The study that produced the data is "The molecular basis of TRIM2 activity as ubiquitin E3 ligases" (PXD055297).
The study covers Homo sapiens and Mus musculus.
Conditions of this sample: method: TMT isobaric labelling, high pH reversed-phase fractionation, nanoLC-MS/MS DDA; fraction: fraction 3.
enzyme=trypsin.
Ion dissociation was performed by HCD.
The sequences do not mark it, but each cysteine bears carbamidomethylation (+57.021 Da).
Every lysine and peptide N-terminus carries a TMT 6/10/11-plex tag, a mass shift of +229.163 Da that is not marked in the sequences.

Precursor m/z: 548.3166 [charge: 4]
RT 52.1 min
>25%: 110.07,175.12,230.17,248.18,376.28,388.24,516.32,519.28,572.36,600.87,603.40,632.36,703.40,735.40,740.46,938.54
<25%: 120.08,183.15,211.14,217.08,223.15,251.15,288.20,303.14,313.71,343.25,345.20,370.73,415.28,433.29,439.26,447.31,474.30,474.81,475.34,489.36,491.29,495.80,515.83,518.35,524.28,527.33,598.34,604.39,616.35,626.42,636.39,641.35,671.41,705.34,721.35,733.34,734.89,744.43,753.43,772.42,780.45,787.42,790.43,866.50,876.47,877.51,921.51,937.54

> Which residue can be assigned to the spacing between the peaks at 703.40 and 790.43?
Observed difference: 87.03. Matching residue: serine (S). Residue mass: 87.03.

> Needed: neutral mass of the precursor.
M = (m/z − 1.00728) × 4 = 2189.237 Da.

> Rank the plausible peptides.
- GTMIASEAPLLHHQVK, very high, 99%

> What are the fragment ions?
y1 376.28
y2 475.34
y3 603.40
y4 740.46
y4²⁺ 370.73
y5²⁺ 439.26
y6²⁺ 495.80
y8²⁺ 600.87
y9²⁺ 636.39
y11²⁺ 744.43
b2 388.24
b3 519.28
b4 632.36
b5 703.40
b6 790.43
b6-H2O 772.42
a3 491.29
internal-PL-CO 183.15
internal-PL 211.14
internal-SE 217.08
internal-LH-CO 223.15
internal-LH 251.15
internal-PLLHH 598.34
H immonium 110.07
intact tag 230.17

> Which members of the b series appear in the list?
b2, b3, b4, b5 and b6.

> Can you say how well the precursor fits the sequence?
Against the calculated m/z of 548.3172, the error is -1.1 ppm.